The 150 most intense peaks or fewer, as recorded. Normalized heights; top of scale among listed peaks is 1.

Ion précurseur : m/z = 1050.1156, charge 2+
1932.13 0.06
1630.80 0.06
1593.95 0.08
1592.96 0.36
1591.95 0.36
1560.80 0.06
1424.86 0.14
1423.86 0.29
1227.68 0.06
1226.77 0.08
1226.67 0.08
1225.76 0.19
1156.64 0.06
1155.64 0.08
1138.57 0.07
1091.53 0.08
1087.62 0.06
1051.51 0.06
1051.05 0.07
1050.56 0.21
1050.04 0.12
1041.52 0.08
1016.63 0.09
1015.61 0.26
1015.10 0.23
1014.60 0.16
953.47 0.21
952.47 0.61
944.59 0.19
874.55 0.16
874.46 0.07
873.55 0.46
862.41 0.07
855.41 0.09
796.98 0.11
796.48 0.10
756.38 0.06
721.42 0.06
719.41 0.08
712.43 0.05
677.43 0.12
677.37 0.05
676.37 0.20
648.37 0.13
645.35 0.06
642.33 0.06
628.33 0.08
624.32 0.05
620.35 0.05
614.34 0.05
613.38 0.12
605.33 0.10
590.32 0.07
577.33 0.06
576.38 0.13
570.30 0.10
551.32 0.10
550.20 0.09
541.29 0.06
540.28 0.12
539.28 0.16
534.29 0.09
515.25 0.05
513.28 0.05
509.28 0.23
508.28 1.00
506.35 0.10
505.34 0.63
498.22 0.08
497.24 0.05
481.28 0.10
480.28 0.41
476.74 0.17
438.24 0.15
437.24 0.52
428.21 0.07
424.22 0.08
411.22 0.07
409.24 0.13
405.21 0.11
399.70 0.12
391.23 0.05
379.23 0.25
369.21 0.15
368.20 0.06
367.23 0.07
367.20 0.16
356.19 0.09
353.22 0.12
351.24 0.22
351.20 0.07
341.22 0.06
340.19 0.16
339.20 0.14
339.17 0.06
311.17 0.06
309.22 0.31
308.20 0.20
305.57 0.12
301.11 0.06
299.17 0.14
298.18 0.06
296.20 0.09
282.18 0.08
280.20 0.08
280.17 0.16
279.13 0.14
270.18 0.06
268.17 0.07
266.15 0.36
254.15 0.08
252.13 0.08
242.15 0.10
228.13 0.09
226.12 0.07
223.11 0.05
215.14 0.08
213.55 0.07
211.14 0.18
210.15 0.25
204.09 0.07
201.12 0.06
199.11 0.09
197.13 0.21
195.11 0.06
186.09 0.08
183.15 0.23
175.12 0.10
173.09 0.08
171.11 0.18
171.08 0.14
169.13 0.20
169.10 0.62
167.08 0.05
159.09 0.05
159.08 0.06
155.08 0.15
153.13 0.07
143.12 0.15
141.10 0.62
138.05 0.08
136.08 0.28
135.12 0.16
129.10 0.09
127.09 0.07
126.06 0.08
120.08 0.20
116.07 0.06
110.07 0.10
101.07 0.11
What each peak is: y1 = 153.13, y2 = 210.15, y3 = 309.22, y5 = 505.34, y6 = 576.38, y7 = 677.43, y9 = 873.55, y10 = 944.59, y13 = 1225.76, y13++ = 613.38, y15 = 1423.86, y15++ = 712.43, y17 = 1591.95, y17++ = 796.48, y21++ = 1014.60, b2 = 169.10, b3 = 266.15, b4 = 379.23, b5 = 508.28, b6 = 605.33, b7 = 676.37, b9 = 874.46, b12 = 1155.64, b13 = 1226.67, y1-H2O = 135.12, a2 = 141.10, a4 = 351.24, a5 = 480.28, a6 = 577.33, a7 = 648.37, int. TA-H2O = 155.08, int. PV-CO = 169.13, int. PT-CO = 171.11, int. TA = 173.09, int. PI-CO = 183.15, int. PP = 195.11, int. PV = 197.13, int. PT = 199.11, int. VT = 201.12, int. PI = 211.14, int. APV = 268.17, int. PVT-H2O = 280.17, int. PIA = 282.18, int. PVV = 296.20, int. PVT = 298.18, int. PPI = 308.20, int. AAPV = 339.20, int. PIE = 340.19, int. PIAA = 353.22, int. PAPT = 367.20, int. APVV = 367.23, int. APVT = 369.21, int. PTPI = 409.24, int. IEPA = 411.22, int. PPIE = 437.24, int. PPIEP = 534.29, int. PTPIAA = 551.32, int. PAPT isotope = 368.20, int. PPIE isotope = 438.24, a5 isotope = 481.28, y5 isotope = 506.35, b5 isotope = 509.28, b7 isotope = 677.37, y17++ isotope = 796.98, y9 isotope = 874.55, y21++ isotope = 1015.10, b12 isotope = 1156.64, y13 isotope = 1226.77, b13 isotope = 1227.68, y15 isotope = 1424.86, y17 isotope = 1592.96, y17 2nd isotope = 1593.95
Plausible peptides:
1. APPIEPAPTPIAAPVTAPVVGK(+6): 0.99
Bonds covered: 16 of 21
Organism: Mus musculus

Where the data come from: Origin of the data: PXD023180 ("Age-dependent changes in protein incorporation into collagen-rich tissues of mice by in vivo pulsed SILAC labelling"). The sample analysed here came from Mus musculus. Sample conditions: treatment: pulsed SILAC heavy lysine diet. Digestion was done with trypsin. Fragmentation = HCD.